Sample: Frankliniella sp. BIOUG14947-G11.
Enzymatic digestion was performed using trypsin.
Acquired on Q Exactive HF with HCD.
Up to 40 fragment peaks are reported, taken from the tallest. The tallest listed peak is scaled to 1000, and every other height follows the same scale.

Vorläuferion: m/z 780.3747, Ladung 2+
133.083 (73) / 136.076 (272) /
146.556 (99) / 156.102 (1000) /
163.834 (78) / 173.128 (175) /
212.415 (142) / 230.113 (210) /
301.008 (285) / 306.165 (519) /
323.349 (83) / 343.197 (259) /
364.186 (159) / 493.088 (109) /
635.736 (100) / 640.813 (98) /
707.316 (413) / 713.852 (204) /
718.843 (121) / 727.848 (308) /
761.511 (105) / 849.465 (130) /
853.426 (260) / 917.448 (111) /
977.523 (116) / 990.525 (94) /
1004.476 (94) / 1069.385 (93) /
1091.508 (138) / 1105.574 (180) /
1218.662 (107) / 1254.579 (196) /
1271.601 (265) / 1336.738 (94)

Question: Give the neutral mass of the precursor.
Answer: 1558.735 Da, calculated as (m/z − 1.00728) × 2.

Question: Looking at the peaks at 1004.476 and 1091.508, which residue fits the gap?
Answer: A residue mass of 87.032, that of serine (S), matches the observed gap of 87.032.

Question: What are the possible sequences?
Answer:
1) YKDHYPLSSYK(+72.02)S [0.90]

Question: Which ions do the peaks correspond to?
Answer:
306.165 y2
853.426 y7
707.316 b5
917.448 b7
1004.476 b8
1091.508 b9
1254.579 b10
727.848 b11++
718.843 b11-H2O++
136.076 Y immonium

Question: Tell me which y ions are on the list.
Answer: y2 and y7.

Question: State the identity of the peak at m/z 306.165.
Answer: You are looking at y2 at m/z 306.165, which corresponds to the last 2 residues (KS), charge 1+.